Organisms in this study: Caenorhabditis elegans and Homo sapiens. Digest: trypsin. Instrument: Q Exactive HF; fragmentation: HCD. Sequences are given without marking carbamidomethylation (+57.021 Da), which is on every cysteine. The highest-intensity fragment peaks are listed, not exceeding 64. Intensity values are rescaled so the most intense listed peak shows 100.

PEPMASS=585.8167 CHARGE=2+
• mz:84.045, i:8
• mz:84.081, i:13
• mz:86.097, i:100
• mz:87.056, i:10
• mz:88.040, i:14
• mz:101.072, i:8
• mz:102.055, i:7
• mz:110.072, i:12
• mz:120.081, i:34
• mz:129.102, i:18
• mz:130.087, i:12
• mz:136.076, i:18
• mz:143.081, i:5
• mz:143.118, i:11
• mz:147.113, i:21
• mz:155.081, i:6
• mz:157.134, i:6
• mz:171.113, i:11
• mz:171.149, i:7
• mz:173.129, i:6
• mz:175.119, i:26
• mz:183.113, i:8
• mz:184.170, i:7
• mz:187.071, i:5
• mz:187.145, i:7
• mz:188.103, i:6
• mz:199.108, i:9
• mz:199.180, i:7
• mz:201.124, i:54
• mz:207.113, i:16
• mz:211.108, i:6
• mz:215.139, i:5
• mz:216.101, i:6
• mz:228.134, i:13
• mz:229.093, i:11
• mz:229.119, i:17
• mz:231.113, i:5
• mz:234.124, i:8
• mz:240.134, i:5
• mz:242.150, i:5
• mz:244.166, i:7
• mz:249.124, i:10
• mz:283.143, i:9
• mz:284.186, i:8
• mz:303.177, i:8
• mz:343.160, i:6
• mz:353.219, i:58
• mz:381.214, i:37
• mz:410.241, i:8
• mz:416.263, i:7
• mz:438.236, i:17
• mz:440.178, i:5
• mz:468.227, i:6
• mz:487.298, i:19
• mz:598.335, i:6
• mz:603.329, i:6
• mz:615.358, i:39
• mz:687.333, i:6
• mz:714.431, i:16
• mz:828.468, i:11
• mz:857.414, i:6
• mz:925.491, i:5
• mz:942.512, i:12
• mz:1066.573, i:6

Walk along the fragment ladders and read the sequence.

Since the precursor at m/z 585.8167 has charge 2+, its neutral mass is 1169.619 Da.

Take water plus a proton (19.018) as the start and read the y series from the C-terminus:
y1 175.119: +156.101 = R
y2 303.177: +128.058 = Q
y3 416.263: +113.086 = L/I
y4 487.298: +71.035 = A
y5 615.358: +128.060 = Q
y6 714.431: +99.073 = V
y7 828.468: +114.037 = N
y8 942.512: +114.044 = N
Gap from the last y ion to MH+: 228.11 = possibly D + L/I, or E + V (order not shown)

b series | from N-terminus | start H+ (1.007):
b2 229.119: +228.112 = possibly D + L/I, or E + V, or M + P (order not shown)
b3 343.160: +114.041 = N

Combined: [228.112]NNVQALQR. These steps give only the mass of each gap. Mass does not tell L from I, so L stands for either.

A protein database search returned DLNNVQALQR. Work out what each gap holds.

228.112 Da is DL, whose residues add up to 228.111.
Peptide mass: 1169.615 Da (calculated).

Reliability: 0.99
Peak annotations: 86.097 (imm(L/I)), 201.124 (a2), 615.358 (y5), 175.119 (y1), 487.298 (y4), 229.119 (b2), 714.431 (y6), 88.040 (a1), 228.134 (int LN), 942.512 (y8), 828.468 (y7), 229.093 (int NN), 87.056 (imm(N)), 303.177 (y2), 101.072 (imm(Q)), 84.045 (imm(Q-NH3)), 416.263 (y3), 343.160 (b3), 598.335 (y5-NH3), 211.108 (b2-H2O), 925.491 (y8-NH3), 242.150 (int LQ), 440.178 (b4-NH3)